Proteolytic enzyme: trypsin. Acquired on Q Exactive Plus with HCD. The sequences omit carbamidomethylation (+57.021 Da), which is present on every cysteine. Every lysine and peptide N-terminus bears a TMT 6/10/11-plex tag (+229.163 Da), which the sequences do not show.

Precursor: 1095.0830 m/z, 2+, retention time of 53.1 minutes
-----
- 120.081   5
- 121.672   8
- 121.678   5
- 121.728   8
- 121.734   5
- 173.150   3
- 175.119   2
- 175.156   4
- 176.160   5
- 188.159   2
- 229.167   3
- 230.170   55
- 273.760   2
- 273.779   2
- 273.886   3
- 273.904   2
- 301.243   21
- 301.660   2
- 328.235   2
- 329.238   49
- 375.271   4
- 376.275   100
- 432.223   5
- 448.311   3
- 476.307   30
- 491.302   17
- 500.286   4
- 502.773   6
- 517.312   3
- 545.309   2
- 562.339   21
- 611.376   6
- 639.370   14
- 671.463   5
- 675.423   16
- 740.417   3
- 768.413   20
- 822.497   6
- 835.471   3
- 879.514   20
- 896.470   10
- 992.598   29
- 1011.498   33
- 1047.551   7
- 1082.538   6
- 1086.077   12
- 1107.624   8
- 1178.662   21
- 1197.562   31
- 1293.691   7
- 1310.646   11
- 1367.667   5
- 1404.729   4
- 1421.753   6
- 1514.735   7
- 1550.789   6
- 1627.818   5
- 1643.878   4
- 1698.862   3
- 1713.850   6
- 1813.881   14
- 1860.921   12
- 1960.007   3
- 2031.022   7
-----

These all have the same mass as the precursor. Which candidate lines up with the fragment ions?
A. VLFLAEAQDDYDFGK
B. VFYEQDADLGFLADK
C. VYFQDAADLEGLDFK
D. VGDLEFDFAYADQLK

B
b and y ions that find a matching peak: 4 for A, 28 for B, 6 for C and 4 for D.

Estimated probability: 0.99
Annotated peaks: F immonium (120.081), whole tag (230.170), a1 (301.243), b1 (329.238), y1 (376.275), a2 (448.311), b2 (476.307), y2 (491.302), y3-NH3 (545.309), y3 (562.339), a3 (611.376), b3 (639.370), y4 (675.423), a4 (740.417), b4 (768.413), y5 (822.497), y6 (879.514), b5 (896.470), y7 (992.598), b6 (1011.498), b7 (1082.538), prec-H2O^2 (1086.077), y8 (1107.624), y9 (1178.662), b8 (1197.562), y10 (1293.691), b9 (1310.646), b10 (1367.667), y11-NH3 (1404.729), y11 (1421.753), b11 (1514.735), y12 (1550.789), b12 (1627.818), b13 (1698.862), y13 (1713.850), b14 (1813.881), y14 (1860.921)